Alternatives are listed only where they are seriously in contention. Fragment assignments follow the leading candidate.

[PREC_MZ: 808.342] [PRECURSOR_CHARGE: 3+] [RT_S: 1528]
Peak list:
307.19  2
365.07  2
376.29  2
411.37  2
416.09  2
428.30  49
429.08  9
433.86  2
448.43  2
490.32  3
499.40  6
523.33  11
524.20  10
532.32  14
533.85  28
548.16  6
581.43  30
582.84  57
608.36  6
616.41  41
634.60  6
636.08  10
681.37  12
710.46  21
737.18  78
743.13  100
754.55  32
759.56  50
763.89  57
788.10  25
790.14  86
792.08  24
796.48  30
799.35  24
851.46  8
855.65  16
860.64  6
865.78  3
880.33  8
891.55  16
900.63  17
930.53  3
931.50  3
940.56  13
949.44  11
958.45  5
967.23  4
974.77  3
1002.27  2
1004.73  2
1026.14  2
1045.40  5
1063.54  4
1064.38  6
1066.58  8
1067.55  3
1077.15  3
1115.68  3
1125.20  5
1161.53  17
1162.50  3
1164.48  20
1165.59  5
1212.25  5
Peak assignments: y4 (428.30), y8 (880.33), y10 (1064.38), y11 (1161.53), y11^2+ (581.43), y15^2+ (855.65), b2 (448.43), b6 (958.45), b18^2+ (1125.20), y7-H3PO4 (681.37), y11-H3PO4 (1063.54), b4-H3PO4 (616.41), b6-H2O (940.56), b7-H3PO4^2+ (499.40), b8-H3PO4 (1164.48), b8-H3PO4^2+ (582.84), b14-H3PO4^2+ (865.78), y11-H3PO4^2+ or y14-H2O^3+ (532.32), b15-H3PO4^2+ or y9-H2O (949.44), y11 13C (1162.50), b8-H3PO4 13C (1165.59)
Likeliest peptide: (tmt)-AM(ox)VS(ph)PFHS(ph)PPSTPSS(ph)PGVR
Reliability: 85%
Runners-up: (tmt)-AM(ox)VS(ph)PFHS(ph)PPSTPS(ph)SPGVR, 10%; (tmt)-AM(ox)VS(ph)PFHS(ph)PPST(ph)PSSPGVR, 5%
Calculated monoisotopic mass: 2422.0034 Da
Matched intensity: 31%
Order taken from the database: A1-M2, V3-S4, P5-F6, H7-S8, P10-S11, T12-S15, P16-V18

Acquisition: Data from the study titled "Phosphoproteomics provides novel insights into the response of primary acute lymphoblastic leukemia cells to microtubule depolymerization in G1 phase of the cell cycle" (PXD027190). This one is from Homo sapiens. Sample details: strain: ALL-5 primary acute lymphoblastic leukemia cells; material: cells (G1 phase, elutriated); health: acute lymphoblastic leukemia; medium: Iscove's Modified Dulbecco's Medium with supplements; extract: phosphopeptide enriched (TiO2 and Fe-NTA). The proteins were cleaved with trypsin. What were the spectra measured on? Orbitrap Fusion Lumos. Fragment m/z values are accurate only to about 0.5.